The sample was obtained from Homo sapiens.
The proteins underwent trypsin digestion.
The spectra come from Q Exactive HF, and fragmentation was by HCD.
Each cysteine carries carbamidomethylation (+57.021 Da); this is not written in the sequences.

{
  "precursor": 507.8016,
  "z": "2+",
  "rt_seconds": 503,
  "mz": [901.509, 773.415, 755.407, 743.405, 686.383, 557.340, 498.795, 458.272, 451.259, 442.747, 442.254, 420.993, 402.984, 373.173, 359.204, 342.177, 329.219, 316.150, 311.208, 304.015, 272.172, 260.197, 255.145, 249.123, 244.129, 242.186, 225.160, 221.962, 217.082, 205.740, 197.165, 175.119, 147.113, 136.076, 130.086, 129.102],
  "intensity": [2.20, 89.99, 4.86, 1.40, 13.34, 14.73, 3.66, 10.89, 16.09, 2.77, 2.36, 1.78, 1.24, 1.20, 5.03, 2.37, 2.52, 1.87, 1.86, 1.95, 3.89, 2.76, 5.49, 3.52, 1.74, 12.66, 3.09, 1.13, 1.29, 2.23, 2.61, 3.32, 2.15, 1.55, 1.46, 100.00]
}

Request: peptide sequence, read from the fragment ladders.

Precursor (2+) at m/z 507.8016: neutral mass 1013.589 Da.

The y ions, taken from the C-terminus, build up from water plus a proton (19.018):
y1 175.119: +156.101 = R
y2 272.172: +97.053 = P
y3 359.204: +87.032 = S
y4 458.272: +99.068 = V
y6 686.383: +228.111 = possibly D + L/I, or E + V, or M + P (order not shown)
y7 773.415: +87.032 = S
y8 901.509: +128.094 = K
End of the y ladder to MH+: 113.09 = L/I

The b series is read from the N-terminus and starts from a proton (1.007):
b2 242.186: +241.179 = possibly K + L/I (order not shown)
b3 329.219: +87.033 = S

Result: LKS<gap 228.111>VSPR, incomplete where a mass is shown. Mass does not tell L from I, so L stands for either.

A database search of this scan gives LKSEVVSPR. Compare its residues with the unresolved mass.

228.111 = EV (calculated 228.111)
Total: 1013.587 Da calculated, 1013.589 Da from the precursor.

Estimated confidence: 99%
Identified fragments:
  175.119 y1
  272.172 y2
  359.204 y3
  458.272 y4
  686.383 y6
  773.415 y7
  901.509 y8
  451.259 y8²⁺
  242.186 b2
  329.219 b3
  255.145 y2-NH3
  342.177 y3-NH3
  755.407 y7-H2O
  442.254 y8-H2O²⁺
  442.747 y8-NH3²⁺
  225.160 b2-NH3
  311.208 b3-H2O
  498.795 prec-H2O²⁺
  217.082 internal SE
  316.150 internal SEV